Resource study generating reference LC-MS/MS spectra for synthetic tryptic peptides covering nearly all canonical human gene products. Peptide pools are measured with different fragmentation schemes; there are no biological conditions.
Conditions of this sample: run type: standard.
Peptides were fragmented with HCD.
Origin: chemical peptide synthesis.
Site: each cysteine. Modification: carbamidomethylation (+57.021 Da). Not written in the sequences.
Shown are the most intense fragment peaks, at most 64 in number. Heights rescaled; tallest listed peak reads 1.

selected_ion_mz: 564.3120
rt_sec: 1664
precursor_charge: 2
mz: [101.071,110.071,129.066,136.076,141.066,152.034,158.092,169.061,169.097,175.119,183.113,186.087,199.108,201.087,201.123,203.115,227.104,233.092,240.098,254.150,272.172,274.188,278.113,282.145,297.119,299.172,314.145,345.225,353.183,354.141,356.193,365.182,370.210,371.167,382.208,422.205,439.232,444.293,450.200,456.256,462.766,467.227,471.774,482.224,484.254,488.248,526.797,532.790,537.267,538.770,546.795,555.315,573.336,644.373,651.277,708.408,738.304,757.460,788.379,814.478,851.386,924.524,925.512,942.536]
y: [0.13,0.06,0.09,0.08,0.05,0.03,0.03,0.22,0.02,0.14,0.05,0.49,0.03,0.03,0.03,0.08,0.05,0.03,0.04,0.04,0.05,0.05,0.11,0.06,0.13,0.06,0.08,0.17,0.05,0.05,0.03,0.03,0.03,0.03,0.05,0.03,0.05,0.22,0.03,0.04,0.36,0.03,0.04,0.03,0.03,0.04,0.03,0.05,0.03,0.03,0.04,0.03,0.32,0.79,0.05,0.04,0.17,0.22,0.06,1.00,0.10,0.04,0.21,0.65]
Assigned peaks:
175.119 → y_1 +R
274.188 → y_2 +V
345.225 → y_3 +A
444.293 → y_4 +V
573.336 → y_5 +E
644.373 → y_6 +A
757.460 → y_7 +L
814.478 → y_8 +G
942.536 → y_9 +Q
471.774 → y_9^2
186.087 → b_2 +GQ
314.145 → b_3 +Q
371.167 → b_4 +G
484.254 → b_5 +L
924.524 → y_9-18
925.512 → y_9-17
462.766 → y_9-18^2
526.797 → y_10-18^2
169.061 → b_2-17
297.119 → b_3-17
354.141 → b_4-17
467.227 → b_5-17
158.092 → a_2
456.256 → a_5
201.087 → internal AE
299.172 → internal QGL
370.210 → internal QGLA
101.071 → imm Q
What it could be:
1. GQQGLAEVAVR (very strong)
Chemical formula: C47H82N16O16
Order not shown by the fragments: G1-Q2